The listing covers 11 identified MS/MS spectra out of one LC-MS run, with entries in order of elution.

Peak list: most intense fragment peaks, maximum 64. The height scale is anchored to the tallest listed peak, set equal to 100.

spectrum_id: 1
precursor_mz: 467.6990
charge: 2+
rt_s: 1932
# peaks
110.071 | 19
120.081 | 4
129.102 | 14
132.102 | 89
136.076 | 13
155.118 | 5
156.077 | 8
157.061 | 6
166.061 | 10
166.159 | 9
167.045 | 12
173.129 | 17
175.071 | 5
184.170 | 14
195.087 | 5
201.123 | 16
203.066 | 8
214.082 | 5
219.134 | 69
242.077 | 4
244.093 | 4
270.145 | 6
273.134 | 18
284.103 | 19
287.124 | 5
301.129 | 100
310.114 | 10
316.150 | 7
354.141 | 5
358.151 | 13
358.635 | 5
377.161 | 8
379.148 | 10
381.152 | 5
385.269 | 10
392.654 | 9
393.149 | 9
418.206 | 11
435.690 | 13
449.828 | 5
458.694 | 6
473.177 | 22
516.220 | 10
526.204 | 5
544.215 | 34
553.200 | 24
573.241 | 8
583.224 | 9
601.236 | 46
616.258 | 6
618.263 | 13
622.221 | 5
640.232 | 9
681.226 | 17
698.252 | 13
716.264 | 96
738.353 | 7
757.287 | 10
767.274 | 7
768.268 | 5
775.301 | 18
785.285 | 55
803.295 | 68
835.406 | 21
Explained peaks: Imm-H at 110.071; y1 at 132.102; Imm-Y at 136.076; internal DS-CO at 175.071; internal HG at 195.087; y2-H2O at 201.123; internal DS at 203.066; y2 at 219.134; internal GDA at 244.093; a2 at 273.134; b2 at 301.129; internal HGD at 310.114; y3-H2O at 316.150; b3 at 358.151; b7²⁺ at 358.635; y8-H2O²⁺ at 377.161; internal HGDA at 381.152; b8-H2O²⁺ at 393.149; p-H2O²⁺ at 458.694; b4 at 473.177; a5 at 516.220; b5-H2O at 526.204; b5 at 544.215; a6 at 573.241; b6-H2O at 583.224; b6 at 601.236; y7-H2O at 616.258; b7-H2O at 698.252; b7 at 716.264; a8 at 775.301; b8-H2O at 785.285; b8 at 803.295
Best match: YHGDAGDSL
Estimated probability: 99%
Mods: none; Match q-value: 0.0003; From protein: Angiopoietin-related protein 6 (ANGPTL6, Q8NI99); Precursor neutral mass: 933.383 Da

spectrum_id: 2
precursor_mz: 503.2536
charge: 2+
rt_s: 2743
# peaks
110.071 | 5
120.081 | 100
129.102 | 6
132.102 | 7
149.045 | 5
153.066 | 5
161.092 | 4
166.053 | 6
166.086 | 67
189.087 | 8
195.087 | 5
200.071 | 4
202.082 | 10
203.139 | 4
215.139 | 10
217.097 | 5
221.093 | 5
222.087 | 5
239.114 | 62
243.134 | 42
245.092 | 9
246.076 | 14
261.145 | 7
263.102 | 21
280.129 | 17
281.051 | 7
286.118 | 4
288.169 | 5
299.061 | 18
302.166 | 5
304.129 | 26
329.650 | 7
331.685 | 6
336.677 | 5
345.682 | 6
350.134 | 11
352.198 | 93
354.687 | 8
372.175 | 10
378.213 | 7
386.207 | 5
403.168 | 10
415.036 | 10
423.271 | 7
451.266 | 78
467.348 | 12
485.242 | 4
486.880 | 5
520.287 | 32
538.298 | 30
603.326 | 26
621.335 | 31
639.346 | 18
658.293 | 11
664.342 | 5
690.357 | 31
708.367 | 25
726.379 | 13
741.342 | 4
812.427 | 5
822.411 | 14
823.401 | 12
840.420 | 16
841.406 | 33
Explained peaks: Imm-H at 110.071; Imm-F at 120.081; internal ST-CO at 161.092; y1 at 166.086; internal ST at 189.087; internal SN at 202.082; b2 at 239.114; y2-NH3 at 263.102; y2 at 280.129; y3-NH3 at 350.134; b3 at 352.198; b7-H2O²⁺ at 354.687; a4 at 423.271; b4 at 451.266; b5-H2O at 520.287; b5 at 538.298; b6-H2O at 621.335; b6 at 639.346; b7-H2O at 708.367; b7 at 726.379; a8 at 812.427; b8-H2O at 822.411; b8-NH3 at 823.401; b8 at 840.420
Best match: THIVSTSNF
Estimated probability: 99%
Mods: none; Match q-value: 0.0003; From protein: Protein transport protein Sec31A (SEC31A, O94979); Precursor neutral mass: 1004.493 Da

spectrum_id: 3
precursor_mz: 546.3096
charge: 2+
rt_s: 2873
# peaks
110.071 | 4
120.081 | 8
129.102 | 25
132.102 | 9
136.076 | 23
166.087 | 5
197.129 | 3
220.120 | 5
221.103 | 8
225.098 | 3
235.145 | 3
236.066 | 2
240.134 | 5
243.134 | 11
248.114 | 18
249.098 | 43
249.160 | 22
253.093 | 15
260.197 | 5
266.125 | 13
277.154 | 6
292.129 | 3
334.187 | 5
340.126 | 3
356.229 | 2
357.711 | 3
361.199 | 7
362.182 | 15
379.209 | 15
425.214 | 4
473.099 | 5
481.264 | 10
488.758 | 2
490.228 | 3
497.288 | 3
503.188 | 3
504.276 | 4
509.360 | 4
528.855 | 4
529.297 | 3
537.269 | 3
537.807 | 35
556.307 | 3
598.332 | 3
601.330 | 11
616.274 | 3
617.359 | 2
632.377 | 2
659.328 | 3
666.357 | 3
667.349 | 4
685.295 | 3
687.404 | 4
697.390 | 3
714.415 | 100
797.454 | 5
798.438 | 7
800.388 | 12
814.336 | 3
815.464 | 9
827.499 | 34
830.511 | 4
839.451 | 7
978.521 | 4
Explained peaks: y1 at 132.102; Imm-Y at 136.076; y2-H2O at 243.134; a2 at 249.160; b2 at 277.154; b5 at 632.377; y6 at 687.404; y7-H2O at 797.454; y7-NH3 at 798.438; y7 at 815.464; y8 at 978.521
Best match: LYQKVAQEI
Estimated probability: 99%
Mods: none; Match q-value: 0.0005; From protein: Engulfment and cell motility protein 1 (ELMO1, Q92556); Precursor neutral mass: 1090.605 Da
Likely co-fragmented peptide: QHLPLSERI [z=2] - b2 at 266.125; b3 at 379.209; y4 at 504.276; y5 at 617.359; y6 at 714.415; y7 at 827.499

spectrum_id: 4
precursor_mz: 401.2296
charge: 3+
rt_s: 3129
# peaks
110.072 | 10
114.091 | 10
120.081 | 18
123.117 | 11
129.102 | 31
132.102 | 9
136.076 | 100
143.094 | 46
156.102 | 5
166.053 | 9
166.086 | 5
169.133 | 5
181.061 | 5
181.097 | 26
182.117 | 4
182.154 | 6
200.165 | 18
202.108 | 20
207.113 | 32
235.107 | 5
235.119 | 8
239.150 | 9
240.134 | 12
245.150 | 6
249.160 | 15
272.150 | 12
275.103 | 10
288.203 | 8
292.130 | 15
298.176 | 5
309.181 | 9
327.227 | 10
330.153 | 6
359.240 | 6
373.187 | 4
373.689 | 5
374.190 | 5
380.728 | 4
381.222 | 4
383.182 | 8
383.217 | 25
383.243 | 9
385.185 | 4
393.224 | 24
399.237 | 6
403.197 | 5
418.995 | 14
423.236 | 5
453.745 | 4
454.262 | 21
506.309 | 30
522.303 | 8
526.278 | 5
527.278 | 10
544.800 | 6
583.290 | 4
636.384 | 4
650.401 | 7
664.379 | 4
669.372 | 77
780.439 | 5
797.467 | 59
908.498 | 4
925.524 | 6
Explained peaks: Imm-F at 120.081; Imm-Y at 136.076; y1 at 166.086; a2 at 249.160; internal YQ at 292.130; y7³⁺ at 309.181; y3 at 393.224; y6²⁺ at 399.237; y4 at 506.309; y8²⁺ at 544.800; internal YQKY at 583.290; y5 at 669.372; y6-NH3 at 780.439; y6 at 797.467; y7-NH3 at 908.498; y7 at 925.524
Best match: IYQKYIARF
Estimated probability: 99%
Mods: none; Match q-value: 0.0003; From protein: Zinc finger protein castor homolog 1 (CASZ1, Q86V15); Precursor neutral mass: 1200.667 Da

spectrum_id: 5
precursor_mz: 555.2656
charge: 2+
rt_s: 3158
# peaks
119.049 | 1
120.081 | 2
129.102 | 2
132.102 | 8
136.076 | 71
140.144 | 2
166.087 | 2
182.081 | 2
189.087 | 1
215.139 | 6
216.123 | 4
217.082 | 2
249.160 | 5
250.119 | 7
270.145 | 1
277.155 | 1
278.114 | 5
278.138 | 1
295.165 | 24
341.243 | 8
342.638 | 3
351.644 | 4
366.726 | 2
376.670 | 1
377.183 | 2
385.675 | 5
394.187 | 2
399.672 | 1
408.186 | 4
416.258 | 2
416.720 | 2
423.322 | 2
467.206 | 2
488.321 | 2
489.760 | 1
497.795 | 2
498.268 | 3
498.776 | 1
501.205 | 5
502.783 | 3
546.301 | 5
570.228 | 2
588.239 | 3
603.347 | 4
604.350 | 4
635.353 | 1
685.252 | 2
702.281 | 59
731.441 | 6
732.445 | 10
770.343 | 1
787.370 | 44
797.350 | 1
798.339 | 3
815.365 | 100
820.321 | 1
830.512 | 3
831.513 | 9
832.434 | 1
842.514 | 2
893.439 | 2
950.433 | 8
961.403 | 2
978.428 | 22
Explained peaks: y1 at 132.102; Imm-Y at 136.076; y2-H2O at 277.155; y2 at 295.165; b6-H2O²⁺ at 342.638; b6²⁺ at 351.644; b7-NH3²⁺ at 399.672; b7²⁺ at 408.186; b4 at 501.205; b5-H2O at 570.228; b5 at 588.239; b6-NH3 at 685.252; b6 at 702.281; a7 at 787.370; b7-H2O at 797.350; b7-NH3 at 798.339; b7 at 815.365; a8 at 950.433; b8-NH3 at 961.403; b8 at 978.428
Best match: NRDDSNLYI
Estimated probability: 99%
Mods: none; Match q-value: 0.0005; From protein: C-1-tetrahydrofolate synthase, cytoplasmic (MTHFD1, P11586); Precursor neutral mass: 1108.517 Da

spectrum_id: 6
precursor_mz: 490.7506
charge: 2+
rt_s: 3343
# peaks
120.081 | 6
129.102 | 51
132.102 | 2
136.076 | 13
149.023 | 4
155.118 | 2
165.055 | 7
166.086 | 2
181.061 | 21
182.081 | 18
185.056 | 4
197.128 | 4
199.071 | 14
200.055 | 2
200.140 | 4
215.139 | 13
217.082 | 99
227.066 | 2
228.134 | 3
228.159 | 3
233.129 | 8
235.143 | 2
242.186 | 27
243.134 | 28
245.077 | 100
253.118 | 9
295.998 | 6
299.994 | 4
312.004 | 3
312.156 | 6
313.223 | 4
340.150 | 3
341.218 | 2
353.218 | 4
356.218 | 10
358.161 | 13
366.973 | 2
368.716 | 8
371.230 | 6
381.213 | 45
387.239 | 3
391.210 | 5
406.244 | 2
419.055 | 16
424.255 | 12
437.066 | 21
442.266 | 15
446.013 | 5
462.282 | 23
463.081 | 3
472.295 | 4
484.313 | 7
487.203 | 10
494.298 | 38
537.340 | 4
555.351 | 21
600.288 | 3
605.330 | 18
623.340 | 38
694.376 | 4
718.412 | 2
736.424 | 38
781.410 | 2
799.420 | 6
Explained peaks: Imm-Y at 136.076; y1 at 182.081; internal KA at 200.140; internal EL-CO at 215.139; a2 at 217.082; b2-H2O at 227.066; internal IK at 242.186; internal EL at 243.134; b2 at 245.077; y2 at 253.118; internal IKA at 313.223; b3-H2O at 340.150; internal EIK-H2O at 353.218; internal LEI at 356.218; b3 at 358.161; y6²⁺ at 368.716; internal EIK at 371.230; y3 at 381.213; b7-H2O²⁺ at 391.210; internal EIKA at 442.266; internal LEIK at 484.313; b4 at 487.203; y4 at 494.298; b5 at 600.288; y5-H2O at 605.330; y5 at 623.340; y6-H2O at 718.412; y6 at 736.424; b7-H2O at 781.410; b7 at 799.420
Best match: DELEIKAY
Estimated probability: 99%
Mods: none; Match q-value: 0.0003; From protein: Integrator complex subunit 11 (INTS11, Q5TA45); Precursor neutral mass: 979.487 Da

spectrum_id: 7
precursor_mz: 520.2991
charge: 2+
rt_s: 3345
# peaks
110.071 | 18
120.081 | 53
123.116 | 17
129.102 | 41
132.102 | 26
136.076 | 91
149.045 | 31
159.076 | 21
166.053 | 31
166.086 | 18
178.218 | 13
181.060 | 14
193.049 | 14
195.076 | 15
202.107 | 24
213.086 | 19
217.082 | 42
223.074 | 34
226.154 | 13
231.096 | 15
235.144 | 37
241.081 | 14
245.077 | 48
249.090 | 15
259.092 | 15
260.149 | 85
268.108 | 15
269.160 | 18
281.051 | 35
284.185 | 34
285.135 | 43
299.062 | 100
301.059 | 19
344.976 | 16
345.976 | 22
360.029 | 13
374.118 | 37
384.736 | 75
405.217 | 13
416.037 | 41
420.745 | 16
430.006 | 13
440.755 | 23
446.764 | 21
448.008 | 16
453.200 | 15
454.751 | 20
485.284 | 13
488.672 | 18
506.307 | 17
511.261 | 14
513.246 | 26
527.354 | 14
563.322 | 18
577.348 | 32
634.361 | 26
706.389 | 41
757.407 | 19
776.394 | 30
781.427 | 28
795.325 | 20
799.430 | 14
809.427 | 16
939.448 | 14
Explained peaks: Imm-H at 110.071; Imm-F at 120.081; y1 at 132.102; b2 at 285.135; b7²⁺ at 405.217; y8²⁺ at 446.764; b8²⁺ at 454.751; b4 at 513.246; y5 at 527.354; b7 at 809.427
Best match: FHDLPKAVL
Estimated probability: 90%
Mods: none; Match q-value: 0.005; From protein: Solute carrier family 26 member 6 (SLC26A6, Q9BXS9); Precursor neutral mass: 1038.584 Da

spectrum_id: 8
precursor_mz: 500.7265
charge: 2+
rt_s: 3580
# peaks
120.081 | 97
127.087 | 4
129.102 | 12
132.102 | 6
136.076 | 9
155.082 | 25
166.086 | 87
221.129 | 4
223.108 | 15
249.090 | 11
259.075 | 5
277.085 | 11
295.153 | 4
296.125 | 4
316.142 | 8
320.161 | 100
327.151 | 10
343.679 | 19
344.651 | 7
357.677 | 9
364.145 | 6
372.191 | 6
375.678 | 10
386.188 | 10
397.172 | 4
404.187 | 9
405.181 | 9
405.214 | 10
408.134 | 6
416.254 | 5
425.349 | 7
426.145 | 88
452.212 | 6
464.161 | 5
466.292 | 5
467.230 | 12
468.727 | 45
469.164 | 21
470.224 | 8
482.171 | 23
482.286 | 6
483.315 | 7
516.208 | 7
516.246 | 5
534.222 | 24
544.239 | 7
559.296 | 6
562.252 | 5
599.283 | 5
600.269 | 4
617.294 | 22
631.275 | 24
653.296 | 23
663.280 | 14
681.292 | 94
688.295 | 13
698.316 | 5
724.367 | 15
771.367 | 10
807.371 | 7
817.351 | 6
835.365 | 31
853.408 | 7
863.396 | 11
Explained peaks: Imm-F at 120.081; internal PG-CO at 127.087; internal PG at 155.082; y1 at 166.086; y2 at 223.108; a2 at 249.090; b2-H2O at 259.075; b2 at 277.085; y3 at 320.161; b3 at 405.181; internal KEF at 405.214; y4 at 467.230; p-CH4SO²⁺ at 468.727; b4-CH4SO at 470.224; b4-H2O at 516.208; b4 at 534.222; b5-CH4SO at 617.294; a5 at 653.296; b5-H2O at 663.280; b5 at 681.292; y6 at 724.367; b7-CH4SO at 771.367; a7 at 807.371; b7-H2O at 817.351; b7 at 835.365; y7 at 853.408
Best match: M[+15.9949]EKEFPGF
Estimated probability: 99%
Mods: oxidation on M1; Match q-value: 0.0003; From protein: Protein S100-A10 (S100A10, P60903); Precursor neutral mass: 999.438 Da

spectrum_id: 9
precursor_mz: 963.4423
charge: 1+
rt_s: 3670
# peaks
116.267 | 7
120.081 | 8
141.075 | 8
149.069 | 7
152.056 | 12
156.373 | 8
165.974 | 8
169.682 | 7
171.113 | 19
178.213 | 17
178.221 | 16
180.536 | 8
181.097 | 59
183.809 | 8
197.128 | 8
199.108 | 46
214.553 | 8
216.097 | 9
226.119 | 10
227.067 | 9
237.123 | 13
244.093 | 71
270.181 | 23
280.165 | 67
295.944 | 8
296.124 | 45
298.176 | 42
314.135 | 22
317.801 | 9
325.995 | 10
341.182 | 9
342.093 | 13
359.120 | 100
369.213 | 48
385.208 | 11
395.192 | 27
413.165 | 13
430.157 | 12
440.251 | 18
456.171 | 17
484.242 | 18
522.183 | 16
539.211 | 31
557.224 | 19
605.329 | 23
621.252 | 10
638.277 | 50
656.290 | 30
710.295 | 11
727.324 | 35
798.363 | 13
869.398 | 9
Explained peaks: Imm-F at 120.081; a2 at 216.097; y2 at 237.123; b2 at 244.093; internal PTV-H2O at 280.165; internal DPT-H2O at 296.124; internal PTV at 298.176; internal DPT at 314.135; b3 at 359.120; internal PTVA at 369.213; internal PTVAA at 440.251; b4 at 456.171; b5-H2O at 539.211; b5 at 557.224; y6 at 605.329; b6-H2O at 638.277; b6 at 656.290; b7-NH3 at 710.295; b7 at 727.324; b8 at 798.363
Best match: NEDPTVAAF
Estimated probability: 99%
Mods: none; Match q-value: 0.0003; From protein: Protein mono-ADP-ribosyltransferase PARP9 (PARP9, Q8IXQ6); Precursor neutral mass: 962.435 Da

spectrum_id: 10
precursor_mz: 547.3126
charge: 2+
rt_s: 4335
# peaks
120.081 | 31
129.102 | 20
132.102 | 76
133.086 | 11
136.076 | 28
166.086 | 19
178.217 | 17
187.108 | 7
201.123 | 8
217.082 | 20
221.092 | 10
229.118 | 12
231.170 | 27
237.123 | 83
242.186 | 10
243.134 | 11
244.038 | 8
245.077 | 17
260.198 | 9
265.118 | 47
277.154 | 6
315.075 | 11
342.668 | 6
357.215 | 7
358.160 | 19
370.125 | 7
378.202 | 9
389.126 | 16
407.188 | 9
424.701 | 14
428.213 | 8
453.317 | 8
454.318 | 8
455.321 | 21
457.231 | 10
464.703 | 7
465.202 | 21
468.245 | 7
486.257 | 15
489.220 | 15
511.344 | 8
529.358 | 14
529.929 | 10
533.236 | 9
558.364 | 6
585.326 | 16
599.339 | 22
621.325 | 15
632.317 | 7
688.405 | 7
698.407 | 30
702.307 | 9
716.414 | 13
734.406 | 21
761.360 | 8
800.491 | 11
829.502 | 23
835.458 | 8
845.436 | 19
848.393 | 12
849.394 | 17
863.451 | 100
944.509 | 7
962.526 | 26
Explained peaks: y1 at 132.102; Imm-Y at 136.076; internal DL-CO at 201.123; internal DL at 229.118; y2 at 231.170; a2 at 237.123; internal LK at 242.186; internal LE at 243.134; b2 at 265.118; internal YL at 277.154; internal LKD at 357.215; internal DLE at 358.160; b3 at 378.202; internal DLEV at 457.231; internal KDLE at 486.257; b5 at 621.325; y6-H2O at 698.407; y6 at 716.414; b6 at 734.406; y7 at 829.502; a7 at 835.458; b7-H2O at 845.436; b7 at 863.451; b8-H2O at 944.509; b8 at 962.526
Best match: TYLKDLEVI
Estimated probability: 99%
Mods: none; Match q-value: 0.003; Precursor neutral mass: 1092.611 Da

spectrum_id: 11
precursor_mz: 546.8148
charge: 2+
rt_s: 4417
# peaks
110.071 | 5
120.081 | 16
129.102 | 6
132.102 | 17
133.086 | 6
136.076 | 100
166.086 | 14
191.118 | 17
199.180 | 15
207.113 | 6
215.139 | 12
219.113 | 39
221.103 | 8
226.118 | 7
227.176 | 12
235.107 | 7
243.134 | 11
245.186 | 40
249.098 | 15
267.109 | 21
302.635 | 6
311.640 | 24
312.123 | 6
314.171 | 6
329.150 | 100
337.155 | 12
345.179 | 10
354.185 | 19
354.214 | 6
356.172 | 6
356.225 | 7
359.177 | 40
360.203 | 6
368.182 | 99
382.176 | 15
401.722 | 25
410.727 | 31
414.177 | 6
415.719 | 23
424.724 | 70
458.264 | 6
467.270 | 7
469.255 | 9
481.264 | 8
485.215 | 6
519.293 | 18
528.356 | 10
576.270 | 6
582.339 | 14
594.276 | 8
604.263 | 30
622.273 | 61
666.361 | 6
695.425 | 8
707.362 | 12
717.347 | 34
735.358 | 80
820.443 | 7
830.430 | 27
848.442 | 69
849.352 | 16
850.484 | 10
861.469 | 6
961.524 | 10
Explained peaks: Imm-H at 110.071; Imm-F at 120.081; y1 at 132.102; internal FA-CO at 191.118; internal FA at 219.113; y2-H2O at 227.176; y2 at 245.186; b2-H2O at 249.098; b2 at 267.109; b5-H2O²⁺ at 302.635; b5²⁺ at 311.640; internal HFA at 356.172; b6-H2O²⁺ at 359.177; b6²⁺ at 368.182; b3 at 414.177; b7-H2O²⁺ at 415.719; b7²⁺ at 424.724; internal FAHL at 469.255; b8²⁺ at 481.264; b4 at 485.215; a5 at 594.276; b5-H2O at 604.263; b5 at 622.273; a6 at 707.362; b6-H2O at 717.347; b6 at 735.358; a7 at 820.443; b7-H2O at 830.430; b7 at 848.442; b8 at 961.524
Best match: EHFAHLLIL
Estimated probability: 99%
Mods: none; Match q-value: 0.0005; From protein: Alpha-1-acid glycoprotein 1 (ORM1, P02763); Precursor neutral mass: 1091.615 Da

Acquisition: The sample under study is from Homo sapiens. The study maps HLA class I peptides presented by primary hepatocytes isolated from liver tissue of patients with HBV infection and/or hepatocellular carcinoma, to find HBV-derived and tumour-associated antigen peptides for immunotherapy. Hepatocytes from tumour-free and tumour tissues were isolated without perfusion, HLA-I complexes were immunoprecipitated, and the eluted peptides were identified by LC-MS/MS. Sample details: extract: HLA-I bound peptides (immunoprecipitation). No enzymatic digestion preceded the measurement of these peptides. Precursors were fragmented using HCD; instrument: Orbitrap Fusion Lumos.